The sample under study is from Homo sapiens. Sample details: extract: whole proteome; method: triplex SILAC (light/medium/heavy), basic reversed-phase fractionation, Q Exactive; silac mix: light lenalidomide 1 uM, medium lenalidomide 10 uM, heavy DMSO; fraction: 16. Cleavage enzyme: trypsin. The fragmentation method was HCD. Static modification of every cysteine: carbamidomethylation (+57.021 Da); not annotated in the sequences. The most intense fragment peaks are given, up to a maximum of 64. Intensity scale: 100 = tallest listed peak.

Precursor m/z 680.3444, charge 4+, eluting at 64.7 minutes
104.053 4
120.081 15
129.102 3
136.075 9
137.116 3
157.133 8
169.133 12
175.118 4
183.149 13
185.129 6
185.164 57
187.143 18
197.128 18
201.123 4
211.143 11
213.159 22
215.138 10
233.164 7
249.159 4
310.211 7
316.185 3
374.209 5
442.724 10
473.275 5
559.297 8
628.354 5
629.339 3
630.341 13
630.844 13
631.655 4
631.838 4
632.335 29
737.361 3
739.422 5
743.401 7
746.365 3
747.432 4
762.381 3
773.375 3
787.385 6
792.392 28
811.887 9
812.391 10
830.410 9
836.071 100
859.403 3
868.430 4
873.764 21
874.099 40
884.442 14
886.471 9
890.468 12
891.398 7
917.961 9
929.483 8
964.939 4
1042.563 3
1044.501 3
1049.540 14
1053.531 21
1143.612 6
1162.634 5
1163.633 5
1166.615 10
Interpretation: VLMGNVPDRGGRPNELEPPMPTWR
Estimated confidence: fairly confident
Mods: none; Mass error: -1.7 ppm; Explained intensity: 49%; Protein: Protein FAM98C (FAM98C, Q17RN3); Location: 307-330; Species: Homo sapiens; Measured neutral mass: 2717.348 Da; Order taken from the database: G4-D8, R9-E17, P19-M20, P21-W23
Fragment annotation: 104.053 (immonium M) | 169.133 (int VP-CO) | 175.118 (y1) | 185.164 (a2) | 197.128 (int VP) | 213.159 (b2) | 442.724 (y7^2) | 559.297 (y4) | 631.655 (y16^3) | 787.385 (y6) | 792.392 (y21^3) | 836.071 (y22^3) | 873.764 (y23^3) | 874.099 (y23^3 iso1) | 884.442 (y7) | 917.961 (b17^2) | 1044.501 (y18-NH3^2)